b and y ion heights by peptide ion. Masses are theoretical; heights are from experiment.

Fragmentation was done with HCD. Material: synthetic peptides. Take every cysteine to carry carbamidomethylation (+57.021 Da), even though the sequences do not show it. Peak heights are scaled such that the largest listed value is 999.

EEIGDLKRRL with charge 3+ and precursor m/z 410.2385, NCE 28
- 259.0925: 20 "b2"
- 286.7032: 30 "y4 2+"
- 343.2452: 160 "y5 2+"
- 400.7587: 40 "y6 2+"
- 429.2694: 999 "y7 2+"
- 485.8115: 460 "y8 2+"
- 550.3328: 50 "y9 2+"

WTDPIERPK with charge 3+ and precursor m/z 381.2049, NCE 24
- 147.1128: 20 "y1"
- 244.1656: 30 "y2"
- 288.1343: 20 "b2"
- 321.7003: 10 "y5 2+"
- 370.2267: 999 "y6 2+"
- 400.2667: 70 "y3"
- 403.1612: 20 "b3"
- 427.7402: 110 "y7 2+"
- 478.2640: 140 "y8 2+"
- 500.2140: 20 "b4"
- 529.3093: 519 "y4"
- 642.3933: 110 "y5"
- 739.4461: 150 "y6"

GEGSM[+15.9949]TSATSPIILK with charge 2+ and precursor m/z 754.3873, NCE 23
- 147.1128: 240 "y1"
- 187.0713: 100 "b2"
- 244.0928: 60 "b3"
- 260.1969: 509 "y2"
- 331.1248: 130 "b4"
- 373.2809: 240 "y3"
- 478.1602: 240 "b5"
- 579.2079: 140 "b6"
- 583.4178: 410 "y5"
- 589.3285: 220 "y11 2+"
- 632.8445: 90 "y12 2+"
- 661.3552: 300 "y13 2+"
- 666.2399: 100 "b7"
- 670.4498: 430 "y6"
- 725.8765: 50 "y14 2+"
- 771.4974: 709 "y7"
- 838.3247: 80 "b9"
- 842.5346: 759 "y8"
- 925.3568: 100 "b10"
- 929.5666: 939 "y9"
- 1030.6143: 999 "y10"
- 1135.4935: 110 "b12"
- 1177.6497: 220 "y11"
- 1248.5776: 180 "b13"
- 1264.6818: 20 "y12"
- 1321.7031: 50 "y13"
- 1361.6617: 80 "b14"

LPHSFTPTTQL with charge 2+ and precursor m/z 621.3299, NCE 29
- 132.1019: 230 "y1"
- 211.1441: 60 "b2"
- 260.1605: 599 "y2"
- 348.2030: 160 "b3"
- 361.2082: 240 "y3"
- 390.7056: 210 "b7 2+"
- 435.2350: 100 "b4"
- 441.2294: 250 "b8 2+"
- 491.7533: 250 "b9 2+"
- 555.7825: 190 "b10 2+"
- 559.3086: 440 "y5"
- 582.3035: 180 "b5"
- 660.3563: 60 "y6"
- 683.3511: 999 "b6"
- 881.4516: 769 "b8"
- 982.4993: 609 "b9"
- 1110.5579: 270 "b10"